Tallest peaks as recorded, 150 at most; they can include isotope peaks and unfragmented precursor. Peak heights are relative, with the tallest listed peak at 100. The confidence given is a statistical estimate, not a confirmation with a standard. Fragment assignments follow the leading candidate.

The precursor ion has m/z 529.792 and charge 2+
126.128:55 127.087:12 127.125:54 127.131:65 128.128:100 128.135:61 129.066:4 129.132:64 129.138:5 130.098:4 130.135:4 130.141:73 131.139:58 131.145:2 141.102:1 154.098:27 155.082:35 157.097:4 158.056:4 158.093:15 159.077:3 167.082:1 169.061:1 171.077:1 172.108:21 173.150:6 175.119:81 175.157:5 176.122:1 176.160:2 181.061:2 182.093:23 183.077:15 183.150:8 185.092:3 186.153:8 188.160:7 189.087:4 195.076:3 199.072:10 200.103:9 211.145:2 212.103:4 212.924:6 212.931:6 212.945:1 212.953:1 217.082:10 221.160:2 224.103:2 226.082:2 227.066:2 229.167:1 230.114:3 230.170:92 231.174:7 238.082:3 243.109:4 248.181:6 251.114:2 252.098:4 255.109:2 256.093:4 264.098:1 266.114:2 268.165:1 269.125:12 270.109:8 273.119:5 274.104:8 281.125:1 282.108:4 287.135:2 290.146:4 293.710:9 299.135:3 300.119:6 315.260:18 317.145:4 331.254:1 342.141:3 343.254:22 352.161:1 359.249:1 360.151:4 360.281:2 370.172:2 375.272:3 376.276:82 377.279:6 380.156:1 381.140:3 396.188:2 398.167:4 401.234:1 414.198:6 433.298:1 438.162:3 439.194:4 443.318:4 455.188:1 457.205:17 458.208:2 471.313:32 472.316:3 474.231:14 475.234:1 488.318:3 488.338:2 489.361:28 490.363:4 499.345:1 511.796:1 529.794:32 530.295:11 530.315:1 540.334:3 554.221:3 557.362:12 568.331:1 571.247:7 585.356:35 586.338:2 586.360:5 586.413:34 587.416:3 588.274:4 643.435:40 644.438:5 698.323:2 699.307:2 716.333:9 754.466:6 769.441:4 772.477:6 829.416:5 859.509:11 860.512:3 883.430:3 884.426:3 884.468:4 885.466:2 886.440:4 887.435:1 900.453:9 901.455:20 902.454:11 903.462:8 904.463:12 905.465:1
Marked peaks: y1 +R (175.12), y2 +D (290.15), y4 +PS (474.23), y5 +N (588.27), y6 +Q (716.33), b1 +(+229.16)-L (343.25), b2 +Q (471.31), b3 +N (585.36), b5 +PS (769.44), b6 +D (884.47), y1-NH3 (158.09), y2-NH3 (273.12), y3-NH3 (360.15), y4-NH3 (457.21), y5-NH3 (571.25), y6-H2O (698.32), y6-NH3 (699.31), b3-NH3 (568.33), a1 (315.26), a2 (443.32), a3 (557.36), p 2+ (529.79), int NPS-H2O (281.13), int PSD-H2O (282.11), int NPS (299.14), int PSD (300.12), tag ion (230.17), tag reporter (126.13), tag reporter (127.13), tag reporter (127.13), tag reporter (128.13), tag reporter (128.14), tag reporter (129.13), tag reporter (129.14), tag reporter (130.14), tag reporter (130.14), tag reporter (131.14), tag reporter (131.15), y1 M+1 (176.12), tag ion M+1 (231.17), y4-NH3 M+1 (458.21), b2 M+1 (472.32), y4 M+1 (475.23), p 2+ M+1 (530.30), b3 M+1 (586.36), b6 M+1 (885.47)
Best match: (+229.16)-LQNPSDR, probability 0.99
Modifications: a TMT 6/10/11-plex tag on the N-terminus; Molecular formula: C41[13C]4H76N13[15N]O15; Monoisotopic mass: 1057.5719 Da; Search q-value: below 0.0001; Organism: Mus musculus; Precursor neutral mass: 1057.569 Da; Residues the ladder does not order: P4-S5

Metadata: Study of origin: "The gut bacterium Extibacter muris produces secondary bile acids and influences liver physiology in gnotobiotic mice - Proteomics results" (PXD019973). Sample organism: Mus musculus. Digest: trypsin. Which instrument? Q Exactive HF.